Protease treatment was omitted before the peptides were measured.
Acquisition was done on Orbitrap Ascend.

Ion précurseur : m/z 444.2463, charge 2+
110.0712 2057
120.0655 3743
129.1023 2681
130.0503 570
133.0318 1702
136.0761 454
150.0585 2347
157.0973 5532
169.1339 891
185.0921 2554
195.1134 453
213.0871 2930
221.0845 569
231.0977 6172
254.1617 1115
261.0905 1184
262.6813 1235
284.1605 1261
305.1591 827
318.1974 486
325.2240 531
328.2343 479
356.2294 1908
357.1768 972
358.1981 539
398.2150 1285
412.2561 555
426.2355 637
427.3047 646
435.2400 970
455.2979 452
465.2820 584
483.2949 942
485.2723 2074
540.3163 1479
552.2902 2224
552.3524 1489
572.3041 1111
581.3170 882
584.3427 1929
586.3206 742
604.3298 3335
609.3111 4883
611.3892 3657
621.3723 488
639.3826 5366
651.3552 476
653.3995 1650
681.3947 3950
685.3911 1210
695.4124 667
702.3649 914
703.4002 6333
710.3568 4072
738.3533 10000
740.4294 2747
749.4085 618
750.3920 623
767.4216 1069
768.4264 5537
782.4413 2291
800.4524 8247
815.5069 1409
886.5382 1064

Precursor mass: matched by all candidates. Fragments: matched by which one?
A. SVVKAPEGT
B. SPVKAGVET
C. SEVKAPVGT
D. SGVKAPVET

B: SPVKAGVET.

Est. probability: 0.99
Labelled peaks: 120.0655 y1, 604.3298 y6, 703.4002 y7, 800.4524 y8, 185.0921 b2, 284.1605 b3, 412.2561 b4, 483.2949 b5, 540.3163 b6, 639.3826 b7, 768.4264 b8, 231.0977 y2-H2O, 586.3206 y6-H2O, 685.3911 y7-H2O, 782.4413 y8-H2O, 465.2820 b5-H2O, 621.3723 b7-H2O, 157.0973 a2, 455.2979 a5, 611.3892 a7, 740.4294 a8, 435.2400 parent-H2O^2, 325.2240 internal PVK, 356.2294 internal VKAG, 357.1768 internal AGVE, 552.3524 internal PVKAGV
Probably co-isolated: RPSGPGGEM (2+, m/z 444.21): 150.0585 y1, 254.1617 b2, 398.2150 b4, 552.2902 b6, 609.3111 b7, 738.3533 b8